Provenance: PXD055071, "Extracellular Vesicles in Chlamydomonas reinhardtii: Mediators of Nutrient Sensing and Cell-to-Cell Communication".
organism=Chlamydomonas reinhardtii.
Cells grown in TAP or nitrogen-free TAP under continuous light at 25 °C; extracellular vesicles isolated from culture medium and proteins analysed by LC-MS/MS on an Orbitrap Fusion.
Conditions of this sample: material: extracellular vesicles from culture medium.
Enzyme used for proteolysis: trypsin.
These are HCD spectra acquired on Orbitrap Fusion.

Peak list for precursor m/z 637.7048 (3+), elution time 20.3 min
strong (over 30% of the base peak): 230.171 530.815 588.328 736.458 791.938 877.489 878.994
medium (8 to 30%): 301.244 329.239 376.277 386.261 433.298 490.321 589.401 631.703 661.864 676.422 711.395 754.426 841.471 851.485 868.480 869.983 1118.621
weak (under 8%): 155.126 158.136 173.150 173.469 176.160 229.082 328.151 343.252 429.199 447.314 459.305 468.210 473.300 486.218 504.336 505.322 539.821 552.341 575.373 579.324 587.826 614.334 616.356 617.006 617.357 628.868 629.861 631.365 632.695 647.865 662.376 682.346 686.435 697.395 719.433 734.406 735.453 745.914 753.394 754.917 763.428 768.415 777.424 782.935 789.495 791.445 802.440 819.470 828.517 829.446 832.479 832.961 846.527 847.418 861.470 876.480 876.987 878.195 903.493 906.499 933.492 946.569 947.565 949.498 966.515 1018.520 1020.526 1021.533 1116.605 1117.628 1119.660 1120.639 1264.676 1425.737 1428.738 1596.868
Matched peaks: 376.277 = y(1) +K(+229.16); 490.321 = y(2) +N; 736.458 = y(4) +FV; 851.485 = y(5) +D; 966.515 = y(6) +D; 763.428 = y(8)++ +W(+15.99)K(+229.16); 791.938 = y(9)++ +G; 329.239 = b(1) +(+229.16)-V; 386.261 = b(2) +G; 588.328 = b(3) +W(+15.99); 473.300 = b(4)++ +K(+229.16); 530.815 = b(5)++ +D; 661.864 = b(7)++ +DF; 711.395 = b(8)++ +V; 768.415 = b(9)++ +N; 719.433 = y(4)-NH3; 754.426 = y(8)-H2O++; 754.917 = y(8)-NH3++; 782.935 = y(9)-H2O++; 579.324 = b(6)-H2O++; 301.244 = a(1); 631.703 = precursor-H2O+++; 230.171 = tag ion
Top hit: (+229.16)-VGW(+15.99)K(+229.16)DDFVNK(+229.16), fairly confident
Modified residues: a TMT 6/10/11-plex tag on the N-terminus, oxidation on W3, a TMT 6/10/11-plex tag on K4 and a TMT 6/10/11-plex tag on K10
Molecular formula: C80[13C]12H142N17[15N]3O23
Mass error: +2.9 ppm
Explained intensity: 44%
Residues whose order the peaks leave open: none